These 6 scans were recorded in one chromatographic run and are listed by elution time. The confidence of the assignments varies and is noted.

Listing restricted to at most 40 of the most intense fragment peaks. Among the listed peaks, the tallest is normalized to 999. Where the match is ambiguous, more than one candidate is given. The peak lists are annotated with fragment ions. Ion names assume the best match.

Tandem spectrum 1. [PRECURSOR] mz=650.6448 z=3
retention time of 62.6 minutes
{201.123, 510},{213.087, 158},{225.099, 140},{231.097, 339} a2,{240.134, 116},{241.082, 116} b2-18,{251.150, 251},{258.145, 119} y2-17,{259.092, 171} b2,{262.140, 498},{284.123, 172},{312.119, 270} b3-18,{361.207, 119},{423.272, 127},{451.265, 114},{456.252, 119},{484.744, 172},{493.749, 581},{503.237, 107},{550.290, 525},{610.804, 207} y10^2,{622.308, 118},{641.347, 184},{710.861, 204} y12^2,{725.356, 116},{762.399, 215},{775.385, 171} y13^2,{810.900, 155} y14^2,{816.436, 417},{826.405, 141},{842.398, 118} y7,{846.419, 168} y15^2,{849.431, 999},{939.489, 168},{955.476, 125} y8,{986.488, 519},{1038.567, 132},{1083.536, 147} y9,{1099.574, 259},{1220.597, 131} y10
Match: EEAAETVHQIHEEATQK
Confidence: 0.99
Other candidates: none in contention
Elemental formula: C81H128N24O32 | From protein: Ribonuclease Y (rny, Q8KEF5) | Organism: Chlorobaculum tepidum | Order not fixed by the main ion series: T6-V7, H11-K17

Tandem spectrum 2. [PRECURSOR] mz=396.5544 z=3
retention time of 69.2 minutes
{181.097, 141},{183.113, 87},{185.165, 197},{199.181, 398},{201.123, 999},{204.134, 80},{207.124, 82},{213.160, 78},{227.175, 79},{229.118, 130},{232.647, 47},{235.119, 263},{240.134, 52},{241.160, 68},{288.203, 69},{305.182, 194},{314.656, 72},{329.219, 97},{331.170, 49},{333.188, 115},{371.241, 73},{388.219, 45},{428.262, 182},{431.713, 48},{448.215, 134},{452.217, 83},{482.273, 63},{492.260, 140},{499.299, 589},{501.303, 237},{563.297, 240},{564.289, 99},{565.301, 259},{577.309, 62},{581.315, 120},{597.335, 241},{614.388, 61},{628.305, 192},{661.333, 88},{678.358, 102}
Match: no peptide assigned

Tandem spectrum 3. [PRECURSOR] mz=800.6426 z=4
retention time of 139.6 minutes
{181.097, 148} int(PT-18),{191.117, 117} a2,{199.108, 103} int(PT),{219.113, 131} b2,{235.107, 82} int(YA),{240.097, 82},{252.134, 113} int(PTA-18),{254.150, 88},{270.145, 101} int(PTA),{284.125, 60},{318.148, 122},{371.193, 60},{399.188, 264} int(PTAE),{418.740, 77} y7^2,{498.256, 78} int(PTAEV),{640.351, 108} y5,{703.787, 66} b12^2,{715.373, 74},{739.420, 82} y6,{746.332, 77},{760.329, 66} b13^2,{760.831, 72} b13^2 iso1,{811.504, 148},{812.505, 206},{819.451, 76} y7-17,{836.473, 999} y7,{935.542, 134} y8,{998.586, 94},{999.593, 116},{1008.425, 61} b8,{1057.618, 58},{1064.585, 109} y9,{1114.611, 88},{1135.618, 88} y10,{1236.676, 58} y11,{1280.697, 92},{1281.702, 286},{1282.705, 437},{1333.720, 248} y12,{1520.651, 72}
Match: FADQVYHM[Oxidation]PEDGLYAIPTAEVPVTNLHR
Confidence: 0.90
Other candidates: none in contention
Elemental formula: C144H215N37O44S | From protein: Serine--tRNA ligase (serS, Q8KES6) | Organism: Chlorobaculum tepidum | Order not fixed by the main ion series: F1-A2, D3-M8, P9-G12, Y14-I16, T24-R28

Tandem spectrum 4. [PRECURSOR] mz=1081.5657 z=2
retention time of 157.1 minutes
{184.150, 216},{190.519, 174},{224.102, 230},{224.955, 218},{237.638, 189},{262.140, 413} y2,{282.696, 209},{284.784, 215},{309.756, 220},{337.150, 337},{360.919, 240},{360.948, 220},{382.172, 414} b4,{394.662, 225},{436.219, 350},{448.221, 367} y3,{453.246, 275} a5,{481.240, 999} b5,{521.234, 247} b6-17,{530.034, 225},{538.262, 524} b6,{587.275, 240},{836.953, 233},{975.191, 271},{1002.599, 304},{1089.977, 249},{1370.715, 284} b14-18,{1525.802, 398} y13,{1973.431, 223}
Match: [Gln->pyro-Glu]-QVGNVGVLDAHTLTVQVWDK
Confidence: 0.90
Other candidates: none in contention
Elemental formula: C97H152N26O30 | From protein: Ribosome-recycling factor (frr, Q8KC49) | Organism: Chlorobaculum tepidum | Order not fixed by the main ion series: Q1-N4, L8-V17, D19-K20

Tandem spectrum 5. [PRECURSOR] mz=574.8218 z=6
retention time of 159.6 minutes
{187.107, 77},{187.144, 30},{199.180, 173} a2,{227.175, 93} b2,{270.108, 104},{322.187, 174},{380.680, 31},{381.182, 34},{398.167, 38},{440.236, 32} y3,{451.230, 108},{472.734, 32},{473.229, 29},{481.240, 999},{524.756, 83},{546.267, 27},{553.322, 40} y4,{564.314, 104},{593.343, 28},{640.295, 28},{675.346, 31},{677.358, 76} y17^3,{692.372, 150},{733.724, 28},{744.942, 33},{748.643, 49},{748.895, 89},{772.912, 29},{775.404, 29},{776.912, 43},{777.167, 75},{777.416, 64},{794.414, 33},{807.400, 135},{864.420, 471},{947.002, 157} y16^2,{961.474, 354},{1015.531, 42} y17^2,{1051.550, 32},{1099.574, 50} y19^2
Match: ILILSDRPPLQPAHGELVSRPVPEEFLQHR
Confidence: 0.60
Other candidates: none in contention

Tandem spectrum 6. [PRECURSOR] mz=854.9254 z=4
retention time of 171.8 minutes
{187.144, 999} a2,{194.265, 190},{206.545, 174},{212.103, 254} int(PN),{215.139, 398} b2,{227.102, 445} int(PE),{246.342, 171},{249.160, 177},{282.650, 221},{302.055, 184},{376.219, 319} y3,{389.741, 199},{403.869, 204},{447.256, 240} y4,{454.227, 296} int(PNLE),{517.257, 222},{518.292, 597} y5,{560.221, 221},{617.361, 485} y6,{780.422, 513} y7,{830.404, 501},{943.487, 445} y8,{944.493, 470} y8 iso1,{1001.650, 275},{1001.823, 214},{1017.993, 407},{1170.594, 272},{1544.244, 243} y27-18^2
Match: TLPNLELHGLDM[Oxidation]HIGSQIFDPEYYVAATQK
Confidence: 0.60
Other candidates: none in contention

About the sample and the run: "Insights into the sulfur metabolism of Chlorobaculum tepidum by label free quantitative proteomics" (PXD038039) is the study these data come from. The sample analysed here came from Chlorobaculum tepidum TLS. Recorded for this sample: material: whole cell lysate; time: 40 hours post incubation. enzyme=trypsin. The data were collected using HCD fragmentation.